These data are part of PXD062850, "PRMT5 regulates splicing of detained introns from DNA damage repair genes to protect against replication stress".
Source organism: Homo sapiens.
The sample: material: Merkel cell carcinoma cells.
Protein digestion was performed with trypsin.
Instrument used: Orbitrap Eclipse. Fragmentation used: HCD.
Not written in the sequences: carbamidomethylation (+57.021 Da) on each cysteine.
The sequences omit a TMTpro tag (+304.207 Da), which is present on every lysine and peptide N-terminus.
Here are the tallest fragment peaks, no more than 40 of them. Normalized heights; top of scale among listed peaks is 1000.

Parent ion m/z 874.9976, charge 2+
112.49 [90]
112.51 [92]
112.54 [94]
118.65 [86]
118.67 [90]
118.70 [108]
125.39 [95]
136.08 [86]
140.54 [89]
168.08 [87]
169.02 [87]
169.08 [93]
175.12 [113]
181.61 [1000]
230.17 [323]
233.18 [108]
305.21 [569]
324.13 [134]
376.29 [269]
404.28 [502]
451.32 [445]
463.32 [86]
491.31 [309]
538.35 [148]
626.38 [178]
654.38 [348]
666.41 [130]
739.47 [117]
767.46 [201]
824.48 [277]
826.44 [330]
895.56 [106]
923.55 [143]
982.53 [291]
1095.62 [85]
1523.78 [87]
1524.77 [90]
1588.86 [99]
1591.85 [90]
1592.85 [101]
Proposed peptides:
1. VSYIGVCQSK, 99%
Chemical formula: C65[13C]14H131N15[15N]4O22S
Calculated monoisotopic mass: 1747.9788 Da
Error: +1.1 ppm
Intensity explained: 59%
Bonds covered: 9 of 9
Source protein: OCIA domain-containing protein 2 (OCIAD2, Q56VL3)
Neutral mass: 1747.981 Da
Peak identities: imm Y at 136.08 | cleaved tag at 305.21 | a1+ at 376.29 | b1+ at 404.28 | y1+ at 451.32 | a2+ at 463.32 | b2+ at 491.31 | y2+ at 538.35 | a3+ at 626.38 | b3+ at 654.38 | y3+ at 666.41 | a4+ at 739.47 | b4+ at 767.46 | b5+ at 824.48 | y4+ at 826.44 | a6+ at 895.56 | b6+ at 923.55 | y6+ at 982.53 | y7+ at 1095.62